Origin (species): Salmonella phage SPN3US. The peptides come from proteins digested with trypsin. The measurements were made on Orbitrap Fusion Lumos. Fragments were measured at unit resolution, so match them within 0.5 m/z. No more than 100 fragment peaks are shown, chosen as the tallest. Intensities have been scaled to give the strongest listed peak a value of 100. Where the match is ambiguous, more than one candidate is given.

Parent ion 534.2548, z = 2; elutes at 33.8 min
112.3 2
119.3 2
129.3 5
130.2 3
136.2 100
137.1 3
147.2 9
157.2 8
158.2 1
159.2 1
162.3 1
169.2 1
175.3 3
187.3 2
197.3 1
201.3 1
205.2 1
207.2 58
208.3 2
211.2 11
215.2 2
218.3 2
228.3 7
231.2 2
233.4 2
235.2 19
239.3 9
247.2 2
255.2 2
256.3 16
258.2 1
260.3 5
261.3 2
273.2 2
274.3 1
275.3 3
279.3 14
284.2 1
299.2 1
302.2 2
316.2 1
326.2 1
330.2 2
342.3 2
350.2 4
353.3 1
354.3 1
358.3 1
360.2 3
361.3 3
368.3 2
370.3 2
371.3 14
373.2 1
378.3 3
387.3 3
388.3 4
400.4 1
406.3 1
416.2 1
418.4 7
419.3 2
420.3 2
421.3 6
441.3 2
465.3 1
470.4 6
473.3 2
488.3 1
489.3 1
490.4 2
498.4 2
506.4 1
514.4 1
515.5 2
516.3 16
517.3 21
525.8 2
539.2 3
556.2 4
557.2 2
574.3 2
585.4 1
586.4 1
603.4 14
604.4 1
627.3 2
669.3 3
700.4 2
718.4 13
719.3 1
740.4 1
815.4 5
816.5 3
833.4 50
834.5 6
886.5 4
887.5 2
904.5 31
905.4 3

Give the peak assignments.
147.2 y1 +K; 260.3 y2 +I; 361.3 y3 +T; 418.4 y4 +G; 603.4 y6 +AN; 718.4 y7 +D; 833.4 y8 +D; 904.5 y9 +A; 235.2 b2 +YA; 350.2 b3 +D; 129.3 y1-H2O; 815.4 y8-H2O; 886.5 y9-H2O; 207.2 a2; 419.3 y4 13C; 604.4 y6 13C; 719.3 y7 13C; 834.5 y8 13C; 905.4 y9 13C

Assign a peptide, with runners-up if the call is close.
YADDANGTIK
Chance of being right: 99%
Other candidates: -

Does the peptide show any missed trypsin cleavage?
None.

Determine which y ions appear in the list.
y1, y2, y3, y4, y6, y7, y8 and y9.

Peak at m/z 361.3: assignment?
The annotation at m/z 361.3 is y3, which stands for the last 3 residues (TIK), charge 1+.